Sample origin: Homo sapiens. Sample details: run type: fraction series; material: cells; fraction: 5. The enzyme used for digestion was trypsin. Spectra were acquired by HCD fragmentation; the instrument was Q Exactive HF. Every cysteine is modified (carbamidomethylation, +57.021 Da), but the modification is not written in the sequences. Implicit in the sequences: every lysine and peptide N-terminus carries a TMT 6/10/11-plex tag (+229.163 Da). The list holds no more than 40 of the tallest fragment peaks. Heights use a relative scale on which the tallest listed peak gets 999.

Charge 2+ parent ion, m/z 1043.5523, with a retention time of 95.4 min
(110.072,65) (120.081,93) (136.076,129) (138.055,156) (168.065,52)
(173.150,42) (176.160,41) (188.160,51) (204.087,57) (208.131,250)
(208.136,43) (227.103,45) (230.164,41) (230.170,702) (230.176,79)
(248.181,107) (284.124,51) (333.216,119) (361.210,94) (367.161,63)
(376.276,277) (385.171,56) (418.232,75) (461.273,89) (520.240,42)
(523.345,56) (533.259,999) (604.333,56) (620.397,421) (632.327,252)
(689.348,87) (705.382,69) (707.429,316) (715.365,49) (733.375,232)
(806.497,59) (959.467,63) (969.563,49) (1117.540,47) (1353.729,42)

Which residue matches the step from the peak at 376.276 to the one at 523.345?
That is a gap of 147.069, so it matches phenylalanine (F) (residue mass 147.068).

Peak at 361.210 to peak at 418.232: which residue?
Delta = 57.022; match: glycine (G) (residue mass 57.021).

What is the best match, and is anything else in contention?
MGDVTPEGTYVSPFK
Estimated probability: 99%

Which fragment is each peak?
533.259 b3+, 230.170 cleaved tag, 620.397 y3+, 707.429 y4+, 376.276 y1+, 632.327 b4+, 733.375 b5+, 136.076 immonium Y, 333.216 a1+, 361.210 b1+, 120.081 immonium F, 418.232 b2+, 705.382 a5+, 959.467 b7+, 806.497 y5+, 523.345 y2+, 385.171 TPEG internal, 604.333 a4+, 284.124 PEG internal, 969.563 y6+, 715.365 b5-H2O+, 1117.540 b9+, 227.103 PE internal, 1353.729 y10+

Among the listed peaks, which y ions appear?
y1, y2, y3, y4, y5, y6 and y10.

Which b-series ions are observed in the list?
b1, b2, b3, b4, b5, b7 and b9.

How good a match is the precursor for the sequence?
Using the theoretical m/z of 1043.5502, one obtains an error of +2.0 ppm.

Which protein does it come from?
Peroxisomal acyl-coenzyme A oxidase 3 (ACOX3, O15254), residues 277 to 291.